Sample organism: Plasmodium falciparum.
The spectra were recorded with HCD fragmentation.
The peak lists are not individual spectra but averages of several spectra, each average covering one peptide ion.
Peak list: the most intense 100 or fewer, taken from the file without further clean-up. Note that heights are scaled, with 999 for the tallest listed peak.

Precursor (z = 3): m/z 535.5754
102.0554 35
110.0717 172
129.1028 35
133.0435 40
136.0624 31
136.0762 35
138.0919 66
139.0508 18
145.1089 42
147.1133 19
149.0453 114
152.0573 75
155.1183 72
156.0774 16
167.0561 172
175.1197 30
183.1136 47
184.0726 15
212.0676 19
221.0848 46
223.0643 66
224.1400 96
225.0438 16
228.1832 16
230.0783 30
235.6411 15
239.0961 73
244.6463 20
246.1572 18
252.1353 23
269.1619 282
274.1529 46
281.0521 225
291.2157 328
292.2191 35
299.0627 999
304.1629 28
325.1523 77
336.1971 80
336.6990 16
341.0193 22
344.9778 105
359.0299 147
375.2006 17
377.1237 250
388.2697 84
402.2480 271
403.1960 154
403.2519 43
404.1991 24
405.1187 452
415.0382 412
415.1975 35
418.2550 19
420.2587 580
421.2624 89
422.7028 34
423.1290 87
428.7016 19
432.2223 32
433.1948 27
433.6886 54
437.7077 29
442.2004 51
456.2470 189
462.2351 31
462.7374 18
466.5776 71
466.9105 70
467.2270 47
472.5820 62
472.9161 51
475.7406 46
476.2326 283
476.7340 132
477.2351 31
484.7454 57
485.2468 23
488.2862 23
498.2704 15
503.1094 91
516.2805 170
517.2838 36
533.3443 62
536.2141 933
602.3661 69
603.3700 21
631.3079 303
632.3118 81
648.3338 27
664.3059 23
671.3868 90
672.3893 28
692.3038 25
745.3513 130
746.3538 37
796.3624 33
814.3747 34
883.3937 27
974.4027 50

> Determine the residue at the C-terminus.
Lysine, written K.

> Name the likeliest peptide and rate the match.
1. [iTRAQ4plex]-EEIDNC[Carbamidomethyl]S[Phospho]IEK[iTRAQ4plex] - high

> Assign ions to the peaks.
102.06: E immonium
133.04: C(cam) immonium
145.11: cleaved tag
246.16: a1+
274.15: b1+
291.22: y1+
292.22: y1+ 13C
375.20: a2+
402.25: y2-H2O+
403.20: b2+
403.25: y2-H2O+ 13C
404.20: b2+ 13C
420.26: y2+
421.26: y2+ 13C
488.29: a3+
498.27: b3-H2O+
516.28: b3+
517.28: b3+ 13C
533.34: y3+
602.37: y4-H3PO4+
603.37: y4-H3PO4+ 13C
631.31: b4+
632.31: b4+ 13C
745.35: b5+
746.35: b5+ 13C

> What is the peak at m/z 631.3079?
m/z 631.3079: b4+, the first 4 residues (EEID), charge 1+.